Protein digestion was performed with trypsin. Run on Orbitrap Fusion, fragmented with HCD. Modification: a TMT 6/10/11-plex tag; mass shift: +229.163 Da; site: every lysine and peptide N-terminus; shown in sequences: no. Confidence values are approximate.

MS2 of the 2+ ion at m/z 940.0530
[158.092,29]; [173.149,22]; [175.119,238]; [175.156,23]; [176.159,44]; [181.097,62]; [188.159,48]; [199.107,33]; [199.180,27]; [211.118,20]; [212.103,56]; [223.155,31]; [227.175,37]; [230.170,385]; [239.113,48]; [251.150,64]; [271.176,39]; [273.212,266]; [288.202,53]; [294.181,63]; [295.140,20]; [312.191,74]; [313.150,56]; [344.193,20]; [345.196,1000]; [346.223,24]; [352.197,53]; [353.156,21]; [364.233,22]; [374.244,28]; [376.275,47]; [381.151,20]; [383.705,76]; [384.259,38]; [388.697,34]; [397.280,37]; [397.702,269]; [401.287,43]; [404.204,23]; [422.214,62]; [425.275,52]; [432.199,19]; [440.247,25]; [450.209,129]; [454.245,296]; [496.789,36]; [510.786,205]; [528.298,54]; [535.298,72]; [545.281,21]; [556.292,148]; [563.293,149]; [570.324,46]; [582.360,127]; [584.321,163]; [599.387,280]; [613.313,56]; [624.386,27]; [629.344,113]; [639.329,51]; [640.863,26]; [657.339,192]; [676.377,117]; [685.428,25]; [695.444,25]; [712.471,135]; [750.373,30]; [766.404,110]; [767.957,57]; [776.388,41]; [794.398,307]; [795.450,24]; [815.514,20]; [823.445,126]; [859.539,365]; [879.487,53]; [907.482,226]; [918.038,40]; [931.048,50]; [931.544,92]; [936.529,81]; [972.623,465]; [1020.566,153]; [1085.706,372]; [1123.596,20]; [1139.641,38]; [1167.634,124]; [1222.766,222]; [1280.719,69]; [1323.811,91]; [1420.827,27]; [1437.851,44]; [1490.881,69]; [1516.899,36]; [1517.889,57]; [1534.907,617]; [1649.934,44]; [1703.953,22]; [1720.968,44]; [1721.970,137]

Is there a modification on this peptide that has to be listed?
None.

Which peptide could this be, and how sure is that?
DPNTHLIFLPTLLR
Match confidence: almost certain
Lower-ranked matches: n/a

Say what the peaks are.
345.20 = b1 | 1534.91 = y13 | 972.62 = y8 | 230.17 = tag ion | 1085.71 = y9 | 859.54 = y7 | 794.40 = b5 | 599.39 = y5 | 175.12 = y1 | 907.48 = b6 | 1222.77 = y10 | 510.79 = b7^2 | 657.34 = b4 | 584.32 = b8^2 | 1020.57 = b7 | 563.29 = internal PNTHL | 556.29 = b3 | 712.47 = y6 | 450.21 = internal PNTH | 582.36 = y5-17 | 1167.63 = b8 | 676.38 = internal PNTHLI | 629.34 = a4 | 766.40 = a5 | 931.54 = parent-17^2 | 1323.81 = y11 | 312.19 = internal LPT | 1280.72 = b9 | 251.15 = internal HL | 294.18 = internal LPT-18 | 181.10 = internal PT-18 | 1517.89 = y13-17 | 767.96 = y13^2 | 313.15 = internal PNT | 212.10 = internal PN | 528.30 = a3 | 352.20 = internal THL | 879.49 = a6 | 288.20 = y2 | 425.28 = internal LPTL | 639.33 = b4-18 | 931.05 = parent-18^2 | 239.11 = internal TH | 1437.85 = y12 | 401.29 = y3 | 776.39 = b5-18 | 271.18 = y2-17 | 384.26 = y3-17 | 1139.64 = a8 | 227.18 = internal LI | 1516.90 = y13-18 | 199.11 = internal PT | 223.16 = internal HL-28 | 158.09 = y1-17 | 374.24 = internal LIF | 1420.83 = y12-17 | 199.18 = internal LI-28 | 640.86 = b9^2 | 695.44 = y6-17 | 364.23 = internal HLI | 353.16 = internal NTH | 295.14 = internal PNT-18 | 211.12 = internal TH-28

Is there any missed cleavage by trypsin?
Count: 0.

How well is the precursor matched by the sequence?
Expected m/z 940.0538; deviation -0.8 ppm.

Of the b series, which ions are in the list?
b1, b3, b4, b5, b6, b7, b8 and b9.